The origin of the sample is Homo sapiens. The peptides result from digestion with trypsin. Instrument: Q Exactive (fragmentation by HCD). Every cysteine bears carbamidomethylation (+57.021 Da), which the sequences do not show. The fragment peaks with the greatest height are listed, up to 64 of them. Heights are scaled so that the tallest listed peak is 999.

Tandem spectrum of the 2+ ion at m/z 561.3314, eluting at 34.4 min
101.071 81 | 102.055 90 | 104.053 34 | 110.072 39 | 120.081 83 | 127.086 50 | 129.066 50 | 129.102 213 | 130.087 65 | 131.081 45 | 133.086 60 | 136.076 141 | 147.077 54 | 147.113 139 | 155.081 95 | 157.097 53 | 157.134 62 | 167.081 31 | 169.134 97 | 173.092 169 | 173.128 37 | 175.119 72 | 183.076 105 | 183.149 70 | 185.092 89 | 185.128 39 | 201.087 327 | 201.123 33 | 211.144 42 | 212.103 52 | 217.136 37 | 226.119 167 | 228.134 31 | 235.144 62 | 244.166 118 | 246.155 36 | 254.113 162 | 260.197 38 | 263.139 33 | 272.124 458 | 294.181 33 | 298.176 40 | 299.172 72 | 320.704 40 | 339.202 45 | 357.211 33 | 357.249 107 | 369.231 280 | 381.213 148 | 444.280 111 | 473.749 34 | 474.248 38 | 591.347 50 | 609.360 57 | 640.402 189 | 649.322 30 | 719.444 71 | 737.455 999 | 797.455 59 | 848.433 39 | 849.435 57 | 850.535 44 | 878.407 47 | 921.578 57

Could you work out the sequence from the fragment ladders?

Precursor (2+) at m/z 561.3314: neutral mass 1120.648 Da.

y series, read from the C-terminus, beginning at water plus a proton (19.018):
y1 147.113: +128.095 = K
y2 260.197: +113.084 = L/I
y3 357.249: +97.052 = P
y4 444.280: +87.031 = S
y6 640.402: +196.122 = maybe P + V; order not shown
y7 737.455: +97.053 = P
y8 850.535: +113.080 = L/I
y9 921.578: +71.043 = A
Delta mass, final y ion to intact peptide (MH+): 200.08 = maybe A + E; order not shown

Reading from the N-terminal end, the b series starts at a proton (1.007):
b2 201.087: +200.080 = maybe A + E; order not shown
b3 272.124: +71.037 = A

From these steps alone: <gap 200.080>ALP<gap 196.122>SPLK. L stands for leucine or isoleucine, which have the same mass.

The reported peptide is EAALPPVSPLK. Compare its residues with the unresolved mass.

200.080: EA, 200.080 by calculation
196.122: PV, 196.121 by calculation
Total: 1120.649 Da calculated, 1120.648 Da from the precursor.

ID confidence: 99%
Peak assignments:
y1 147.113
y2 260.197
y3 357.249
y4 444.280
y6 640.402
y6++ 320.704
y7 737.455
y7++ 369.231
y8 850.535
y9 921.578
b2 201.087
b3 272.124
y1-H2O 129.102
y1-NH3 130.087
y7-H2O 719.444
b2-H2O 183.076
b3-H2O 254.113
a1 102.055
a2 173.092
int SP-CO 157.097
int AL-CO 157.134
int SP-H2O 167.081
int LP-CO 183.149
int SP 185.092
int AL 185.128
int LP 211.144
int PPV 294.181
int SPL 298.176
int PPVS 381.213
int PPVSPL 591.347